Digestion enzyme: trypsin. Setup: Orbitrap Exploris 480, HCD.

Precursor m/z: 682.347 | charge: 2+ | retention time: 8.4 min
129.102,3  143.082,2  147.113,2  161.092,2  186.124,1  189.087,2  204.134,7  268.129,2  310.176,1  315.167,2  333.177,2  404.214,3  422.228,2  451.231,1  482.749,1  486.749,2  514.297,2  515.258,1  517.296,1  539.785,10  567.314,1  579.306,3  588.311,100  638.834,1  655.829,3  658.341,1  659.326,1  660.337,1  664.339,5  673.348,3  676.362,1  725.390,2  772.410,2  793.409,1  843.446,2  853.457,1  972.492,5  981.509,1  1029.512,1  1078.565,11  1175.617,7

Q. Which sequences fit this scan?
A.
  STPPQQHALAEGK (90%)

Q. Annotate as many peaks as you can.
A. y11^2+ 588.311; y10 1078.565; y10^2+ 539.785; y2 204.134; y11 1175.617; y11-H2O^2+ 579.306; y1-H2O 129.102; precursor-H2O^2+ 673.348; y4 404.214; b2 189.087; y7 725.390; a2 161.092; y1 147.113; y3 333.177; b3-H2O 268.129; y3-H2O 315.167; y8 853.457; y9 981.509; int PPQQHA 659.326; y5 517.296; y2-H2O 186.124; int PPQQ 451.231; y9-NH3^2+ 482.749; y12^2+ 638.834

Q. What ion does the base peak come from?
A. You are looking at y11^2+ at m/z 588.311, which corresponds to the last 11 residues (PPQQHALAEGK), charge 2+.

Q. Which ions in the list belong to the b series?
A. b2.